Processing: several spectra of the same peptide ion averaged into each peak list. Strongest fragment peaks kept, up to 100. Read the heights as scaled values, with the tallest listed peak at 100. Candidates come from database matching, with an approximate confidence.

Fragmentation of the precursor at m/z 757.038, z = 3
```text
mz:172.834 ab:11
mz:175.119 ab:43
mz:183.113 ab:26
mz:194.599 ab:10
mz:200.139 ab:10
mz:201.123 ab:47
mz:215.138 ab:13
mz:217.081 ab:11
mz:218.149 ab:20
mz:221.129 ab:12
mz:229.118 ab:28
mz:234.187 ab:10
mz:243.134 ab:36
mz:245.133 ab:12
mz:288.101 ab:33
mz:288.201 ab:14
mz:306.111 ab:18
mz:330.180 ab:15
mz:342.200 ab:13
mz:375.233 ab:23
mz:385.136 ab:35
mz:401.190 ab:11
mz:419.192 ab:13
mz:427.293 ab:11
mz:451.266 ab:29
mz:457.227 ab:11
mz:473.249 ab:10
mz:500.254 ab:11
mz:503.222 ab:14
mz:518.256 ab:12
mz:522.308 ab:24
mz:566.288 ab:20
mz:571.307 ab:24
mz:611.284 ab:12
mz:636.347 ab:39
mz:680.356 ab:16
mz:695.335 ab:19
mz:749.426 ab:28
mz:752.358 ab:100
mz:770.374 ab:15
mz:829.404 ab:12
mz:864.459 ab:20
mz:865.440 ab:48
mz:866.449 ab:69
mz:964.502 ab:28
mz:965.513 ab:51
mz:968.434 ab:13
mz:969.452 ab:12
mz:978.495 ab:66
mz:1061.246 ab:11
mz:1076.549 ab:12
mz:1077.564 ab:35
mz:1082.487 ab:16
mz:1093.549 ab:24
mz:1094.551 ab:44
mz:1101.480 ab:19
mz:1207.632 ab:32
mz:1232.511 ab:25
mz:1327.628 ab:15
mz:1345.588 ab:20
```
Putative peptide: VTFSTPDGDVTAVN[Deamidated]DLNFSLR
Match confidence: 0.90
Alternatives: none close
Formula: C99H153N25O36; Monoisotopic mass: 2268.0910 Da; Share of listed intensity explained: 31%; Cleavages seen: 8 of 20; From protein: Oligopeptide transport ATP-binding protein OppD (oppD, P76027); Protein positions: 27-47; Taxon: Escherichia coli
Ions assigned: 752.358 [y14-18^2], 201.123 [b2], 175.119 [y1], 636.347 [y5], 385.136 [int(PDGD)], 749.426 [y6], 183.113 [b2-18], 522.308 [y4], 375.233 [y3], 864.459 [y7], 566.288 [y10-18^2], 330.180 [b3-18], 288.201 [y2], 518.256 [b5-18]

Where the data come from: The sample comes from Escherichia coli. The spectra were recorded with HCD fragmentation.